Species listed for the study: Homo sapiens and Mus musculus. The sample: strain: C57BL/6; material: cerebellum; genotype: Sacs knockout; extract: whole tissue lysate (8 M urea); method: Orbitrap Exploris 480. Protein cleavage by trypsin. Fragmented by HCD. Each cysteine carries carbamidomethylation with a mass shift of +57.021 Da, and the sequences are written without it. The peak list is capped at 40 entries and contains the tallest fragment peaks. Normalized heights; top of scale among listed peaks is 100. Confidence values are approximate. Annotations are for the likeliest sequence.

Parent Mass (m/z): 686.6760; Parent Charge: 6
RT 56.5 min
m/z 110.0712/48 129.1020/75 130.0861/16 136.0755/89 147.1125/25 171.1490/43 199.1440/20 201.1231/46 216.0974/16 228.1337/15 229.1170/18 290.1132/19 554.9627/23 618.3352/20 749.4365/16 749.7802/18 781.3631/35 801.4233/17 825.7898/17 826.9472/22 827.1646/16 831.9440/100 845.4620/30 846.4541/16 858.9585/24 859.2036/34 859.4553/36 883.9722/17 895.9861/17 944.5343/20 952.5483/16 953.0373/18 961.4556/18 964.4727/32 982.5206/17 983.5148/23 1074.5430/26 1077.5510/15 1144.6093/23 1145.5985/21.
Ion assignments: y1 +K (147.1125), y8 (961.4556), y9 +I (1074.5430), y15^2 (831.9440), y15^3 (554.9627), y16^2 +K (895.9861), y17^2 +L (952.5483), y22^3 (825.7898), y1-H2O (129.1020), y1-NH3 (130.0861), b3-H2O (290.1132), imm H (110.0712), imm Y (136.0755)
Match: GSYM[Oxidation]EVEDNRSQVETEDLILKPGVVHVIDIDRGEEK
Certainty: about even, 60%
Not ruled out: other [about even, 40%]
Precursor neutral mass: 4114.012 Da